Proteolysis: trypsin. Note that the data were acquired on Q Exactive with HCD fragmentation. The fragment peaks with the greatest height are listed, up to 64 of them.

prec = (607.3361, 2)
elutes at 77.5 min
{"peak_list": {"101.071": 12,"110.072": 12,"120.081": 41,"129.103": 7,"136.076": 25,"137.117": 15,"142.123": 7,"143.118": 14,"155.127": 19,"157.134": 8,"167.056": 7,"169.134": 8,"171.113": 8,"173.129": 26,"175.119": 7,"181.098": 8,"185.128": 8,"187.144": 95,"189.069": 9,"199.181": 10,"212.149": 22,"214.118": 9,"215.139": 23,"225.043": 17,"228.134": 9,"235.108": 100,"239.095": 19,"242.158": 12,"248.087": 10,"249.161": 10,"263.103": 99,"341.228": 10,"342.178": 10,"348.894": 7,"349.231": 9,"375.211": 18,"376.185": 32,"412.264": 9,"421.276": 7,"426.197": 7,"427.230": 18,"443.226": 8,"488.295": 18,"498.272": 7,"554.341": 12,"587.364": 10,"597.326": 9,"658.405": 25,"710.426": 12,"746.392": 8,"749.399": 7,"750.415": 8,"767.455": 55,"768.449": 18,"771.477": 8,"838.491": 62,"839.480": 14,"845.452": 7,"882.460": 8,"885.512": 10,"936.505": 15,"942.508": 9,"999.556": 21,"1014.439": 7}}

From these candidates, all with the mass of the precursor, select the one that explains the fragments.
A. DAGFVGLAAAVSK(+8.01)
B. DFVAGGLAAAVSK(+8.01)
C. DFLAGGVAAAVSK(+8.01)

C (DFLAGGVAAAVSK(+8.01)). b and y ions with a match: 5 for A, 6 for B and 10 for C.

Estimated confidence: firm
Peak labels:
235.11	a2
263.10	b2
838.49	y10
767.46	y9
120.08	imm. F
376.19	b3
155.13	y1
137.12	y1-H2O
143.12	internal VA-CO
554.34	y6
710.43	y8
242.16	y2
341.23	y3
214.12	internal GGV
412.26	y4
228.13	internal GVA
185.13	internal LA
157.13	internal LA-CO
171.11	internal VA
750.42	y9-NH3